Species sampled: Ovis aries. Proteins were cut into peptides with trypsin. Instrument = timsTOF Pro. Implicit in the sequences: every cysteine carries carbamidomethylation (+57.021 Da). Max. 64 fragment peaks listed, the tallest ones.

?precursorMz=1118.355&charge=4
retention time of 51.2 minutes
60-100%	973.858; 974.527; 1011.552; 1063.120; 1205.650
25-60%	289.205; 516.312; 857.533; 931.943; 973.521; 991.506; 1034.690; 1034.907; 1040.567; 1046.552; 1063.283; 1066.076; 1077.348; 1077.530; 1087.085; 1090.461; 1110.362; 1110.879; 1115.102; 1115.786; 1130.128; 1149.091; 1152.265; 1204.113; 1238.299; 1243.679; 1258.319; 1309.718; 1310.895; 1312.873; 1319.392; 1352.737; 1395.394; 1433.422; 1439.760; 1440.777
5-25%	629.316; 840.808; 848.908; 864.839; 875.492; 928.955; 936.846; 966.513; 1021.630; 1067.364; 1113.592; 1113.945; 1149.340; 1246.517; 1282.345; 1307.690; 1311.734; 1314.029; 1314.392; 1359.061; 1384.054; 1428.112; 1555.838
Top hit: ALPQHLKPFETLLSQNKGGQAFIVGDQISFADYNLLDLLR
Match confidence: 60%
Other possibilities: another sequence or form (confidence 40%)
Neutral mass: 4469.391 Da
Fragment ions: 516.31 = y4, 973.52 = b27³⁺, 973.86 = b27³⁺ iso1, 1130.13 = b21²⁺, 1205.65 = y10, 1309.72 = b24²⁺, 1352.74 = y11, 1439.76 = y12